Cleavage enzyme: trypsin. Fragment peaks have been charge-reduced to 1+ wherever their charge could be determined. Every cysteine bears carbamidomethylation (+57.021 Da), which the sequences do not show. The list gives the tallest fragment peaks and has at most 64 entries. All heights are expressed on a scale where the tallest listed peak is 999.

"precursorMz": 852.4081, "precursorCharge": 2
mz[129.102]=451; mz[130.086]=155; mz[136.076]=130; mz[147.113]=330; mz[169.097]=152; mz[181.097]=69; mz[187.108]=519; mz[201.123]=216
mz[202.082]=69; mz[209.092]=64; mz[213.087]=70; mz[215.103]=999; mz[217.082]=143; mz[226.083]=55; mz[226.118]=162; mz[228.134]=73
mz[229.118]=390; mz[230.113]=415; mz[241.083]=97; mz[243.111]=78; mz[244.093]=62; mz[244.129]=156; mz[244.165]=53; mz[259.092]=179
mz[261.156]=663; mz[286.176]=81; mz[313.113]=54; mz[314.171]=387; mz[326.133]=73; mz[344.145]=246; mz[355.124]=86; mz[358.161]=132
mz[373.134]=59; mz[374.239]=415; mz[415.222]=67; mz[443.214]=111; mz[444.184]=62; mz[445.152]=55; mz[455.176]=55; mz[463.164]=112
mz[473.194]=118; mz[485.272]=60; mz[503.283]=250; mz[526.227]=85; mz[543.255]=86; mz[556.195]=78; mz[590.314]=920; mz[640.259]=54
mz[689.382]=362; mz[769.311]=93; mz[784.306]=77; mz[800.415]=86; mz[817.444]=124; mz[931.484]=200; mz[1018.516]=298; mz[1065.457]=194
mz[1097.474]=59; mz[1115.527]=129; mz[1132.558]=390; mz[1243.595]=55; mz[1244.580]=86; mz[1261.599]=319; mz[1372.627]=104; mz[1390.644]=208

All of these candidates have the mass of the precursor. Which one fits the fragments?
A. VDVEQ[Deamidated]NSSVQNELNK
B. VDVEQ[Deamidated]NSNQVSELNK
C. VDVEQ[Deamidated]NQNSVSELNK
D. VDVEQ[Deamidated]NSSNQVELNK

(B)

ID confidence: fairly high
Fragment assignments: 129.10 y1-H2O, 130.09 y1-NH3, 147.11 y1, 187.11 a2, 201.12 internal VE-CO, 202.08 internal NS, 215.10 b2, 217.08 internal SE, 228.13 internal QV, 229.12 internal VE, 241.08 internal EQ[Deamidated]-H2O, 243.11 internal NQ, 244.09 internal Q[Deamidated]N, 244.13 y2-NH3, 259.09 internal EQ[Deamidated], 261.16 y2, 286.18 a3, 314.17 b3, 326.13 internal DVE-H2O, 344.15 internal DVE, 355.12 internal EQ[Deamidated]N-H2O, 358.16 internal VEQ[Deamidated], 373.13 internal EQ[Deamidated]N, 374.24 y3, 443.21 b4, 444.18 internal NSNQ, 485.27 y4-H2O, 503.28 y4, 590.31 y5, 689.38 y6, 800.42 y7-NH3, 817.44 y7, 931.48 y8, 1018.52 y9, 1097.47 b10-NH3, 1115.53 y10-NH3, 1132.56 y10, 1243.60 y11-H2O, 1244.58 y11-NH3, 1261.60 y11, 1372.63 y12-H2O, 1390.64 y12